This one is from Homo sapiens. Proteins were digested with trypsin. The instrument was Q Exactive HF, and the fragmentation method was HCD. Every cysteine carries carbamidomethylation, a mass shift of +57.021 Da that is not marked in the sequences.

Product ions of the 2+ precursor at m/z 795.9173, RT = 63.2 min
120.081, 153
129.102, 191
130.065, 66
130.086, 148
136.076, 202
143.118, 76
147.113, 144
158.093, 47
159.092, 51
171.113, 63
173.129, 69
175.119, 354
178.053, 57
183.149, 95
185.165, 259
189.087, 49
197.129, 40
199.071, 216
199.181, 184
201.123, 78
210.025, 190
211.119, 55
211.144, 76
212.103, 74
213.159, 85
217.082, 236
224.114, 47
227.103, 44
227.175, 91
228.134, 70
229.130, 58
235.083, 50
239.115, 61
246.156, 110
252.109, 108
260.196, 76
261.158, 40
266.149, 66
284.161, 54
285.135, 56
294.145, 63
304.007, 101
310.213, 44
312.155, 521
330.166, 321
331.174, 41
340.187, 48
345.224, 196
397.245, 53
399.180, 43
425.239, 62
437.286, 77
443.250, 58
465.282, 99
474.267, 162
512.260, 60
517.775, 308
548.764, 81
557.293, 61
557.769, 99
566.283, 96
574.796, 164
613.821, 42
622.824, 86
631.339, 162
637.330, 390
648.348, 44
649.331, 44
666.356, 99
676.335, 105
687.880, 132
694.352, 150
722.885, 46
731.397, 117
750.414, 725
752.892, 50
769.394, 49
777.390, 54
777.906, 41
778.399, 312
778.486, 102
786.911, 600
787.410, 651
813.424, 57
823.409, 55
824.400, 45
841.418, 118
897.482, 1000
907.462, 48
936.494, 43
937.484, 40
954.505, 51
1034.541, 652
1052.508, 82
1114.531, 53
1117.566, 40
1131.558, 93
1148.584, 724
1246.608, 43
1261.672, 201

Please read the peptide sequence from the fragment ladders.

With m/z 795.9173 and charge 2+, the precursor has a neutral mass of 1589.820 Da.

The y series goes from the C-terminus, and its starting value is water plus a proton (19.018):
y1 175.119: +156.101 = R
y2 246.156: +71.037 = A
y3 345.224: +99.068 = V
y4 474.267: +129.043 = E
y5 637.330: +163.063 = Y
y6 750.414: +113.084 = L/I
y7 897.482: +147.068 = F
y8 1034.541: +137.059 = H
y9 1148.584: +114.043 = N
y10 1261.672: +113.088 = L/I
Delta mass, final y ion to intact peptide (MH+): 329.16 = residues left unassigned

b ions in order from the N-terminus, measured from a proton (1.007):
b2 217.082: +216.075 = possibly D + T, or E + S
b3 330.166: +113.084 = L/I
b4 443.250: +113.084 = L/I
b5 557.293: +114.043 = N
b6 694.352: +137.059 = H
b7 841.418: +147.066 = F
b8 954.505: +113.087 = L/I
b9 1117.566: +163.061 = Y
b10 1246.608: +129.042 = E
Going from the last b ion to the whole peptide (MH+ minus water): 326.21 = residues left unassigned

What the steps support is <gap 216.075>LLNHFLYEVAR; they leave the rest open. Any L could be I.

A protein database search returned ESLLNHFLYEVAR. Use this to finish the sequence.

- ES: calculated 216.075, observed 216.075
Peptide mass: 1589.820 Da (calculated).

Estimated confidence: 99%
Interpreted peaks: y1 = 175.119, y2 = 246.156, y3 = 345.224, y4 = 474.267, y5 = 637.330, y6 = 750.414, y7 = 897.482, y8 = 1034.541, y8^2+ = 517.775, y9 = 1148.584, y9^2+ = 574.796, y10 = 1261.672, y10^2+ = 631.339, y11^2+ = 687.880, y12^2+ = 731.397, b2 = 217.082, b3 = 330.166, b4 = 443.250, b5 = 557.293, b6 = 694.352, b7 = 841.418, b8 = 954.505, b9 = 1117.566, b10 = 1246.608, y1-NH3 = 158.093, y2-NH3 = 229.130, y9-NH3 = 1131.558, y9-NH3^2+ = 566.283, y10-NH3^2+ = 622.824, y12-NH3^2+ = 722.885, b2-H2O = 199.071, b3-H2O = 312.155, b4-H2O = 425.239, b6-H2O = 676.335, b7-H2O = 823.409, b7-NH3 = 824.400, b8-H2O = 936.494, b8-NH3 = 937.484, a2 = 189.087, a6 = 666.356, a7 = 813.424, p-H2O^2+ = 786.911, p-NH3^2+ = 787.410, int. VA-CO = 143.118, int. VA = 171.113, int. SL-CO = 173.129, int. LL-CO = 199.181, int. SL = 201.123, int. NH-CO = 224.114, int. LL = 227.175, int. LN = 228.134, int. NH = 252.109, int. FL = 261.158, int. HF = 285.135, int. NHF = 399.180, int. LNHF = 512.260, immonium F = 120.081, immonium Y = 136.076